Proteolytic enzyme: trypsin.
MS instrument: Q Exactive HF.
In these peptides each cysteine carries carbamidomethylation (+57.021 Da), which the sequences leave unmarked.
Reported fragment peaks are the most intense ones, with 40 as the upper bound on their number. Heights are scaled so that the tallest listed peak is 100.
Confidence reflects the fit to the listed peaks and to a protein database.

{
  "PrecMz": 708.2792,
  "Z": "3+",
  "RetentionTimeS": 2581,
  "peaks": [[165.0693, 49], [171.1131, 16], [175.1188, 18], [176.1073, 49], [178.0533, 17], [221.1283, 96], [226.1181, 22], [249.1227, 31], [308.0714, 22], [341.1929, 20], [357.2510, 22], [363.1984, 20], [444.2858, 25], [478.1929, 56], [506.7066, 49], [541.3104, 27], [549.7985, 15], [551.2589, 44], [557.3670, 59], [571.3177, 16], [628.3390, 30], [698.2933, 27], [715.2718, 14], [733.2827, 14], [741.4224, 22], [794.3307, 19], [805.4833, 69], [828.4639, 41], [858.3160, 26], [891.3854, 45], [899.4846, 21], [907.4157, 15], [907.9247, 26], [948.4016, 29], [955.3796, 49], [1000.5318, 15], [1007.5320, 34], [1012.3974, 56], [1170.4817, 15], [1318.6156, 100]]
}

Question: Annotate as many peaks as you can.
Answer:
mz,ion
175.12,y1
363.20,y3
551.26,y5
698.29,y6
858.32,y7
955.38,y8
478.19,y8^2
1012.40,y9
506.71,y9^2
1170.48,y11
733.28,b6
794.33,y7-64
891.39,y8-64
948.40,y9-64
715.27,b6-18
226.12,int AGP

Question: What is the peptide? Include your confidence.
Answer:
#1 EDSCQLGYSAGPCM(+15.99)GMTSR 98%

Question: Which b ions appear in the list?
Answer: b6.

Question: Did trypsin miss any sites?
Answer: No, none.